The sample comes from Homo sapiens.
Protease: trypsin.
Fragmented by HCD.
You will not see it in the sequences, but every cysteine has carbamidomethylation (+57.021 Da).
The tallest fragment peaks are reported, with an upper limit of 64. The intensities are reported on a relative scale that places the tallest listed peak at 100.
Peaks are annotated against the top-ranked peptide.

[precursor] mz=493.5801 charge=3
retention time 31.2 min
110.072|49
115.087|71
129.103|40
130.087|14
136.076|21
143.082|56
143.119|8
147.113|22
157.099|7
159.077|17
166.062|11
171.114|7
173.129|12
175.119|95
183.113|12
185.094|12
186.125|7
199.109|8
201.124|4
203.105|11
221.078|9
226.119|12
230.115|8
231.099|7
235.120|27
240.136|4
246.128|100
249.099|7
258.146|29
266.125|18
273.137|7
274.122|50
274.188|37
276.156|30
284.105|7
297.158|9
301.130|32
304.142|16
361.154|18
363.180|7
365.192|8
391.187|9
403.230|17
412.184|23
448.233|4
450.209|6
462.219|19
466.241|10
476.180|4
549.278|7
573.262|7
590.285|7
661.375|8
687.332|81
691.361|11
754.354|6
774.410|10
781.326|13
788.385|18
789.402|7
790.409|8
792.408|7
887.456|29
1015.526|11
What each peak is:
m/z 110.072: imm. H
m/z 115.087: a(2)
m/z 129.103: y(1)-H2O
m/z 130.087: y(1)-NH3
m/z 143.082: b(2)
m/z 147.113: y(1)
m/z 230.115: b(3)
m/z 258.146: y(2)-H2O
m/z 276.156: y(2)
m/z 297.158: int PQA
m/z 363.180: int PHQ
m/z 391.187: y(3)
m/z 412.184: int PQAD
m/z 462.219: y(4)
m/z 466.241: int HQVT
m/z 573.262: y(5)-NH3
m/z 590.285: y(5)
m/z 687.332: y(6)
m/z 691.361: b(7)
m/z 774.410: b(8)-H2O
m/z 788.385: y(7)
m/z 792.408: b(8)
m/z 887.456: y(8)
m/z 1015.526: y(9)
Proposed peptides:
#1 AASPHQVTPQADEK: 99%
Mods: none
Formula: C62H99N19O23
Calculated mass: 1477.7161 Da
Explained intensity: 46%
Bond coverage: 11 of 13
Species: Homo sapiens
Measured neutral mass: 1477.718 Da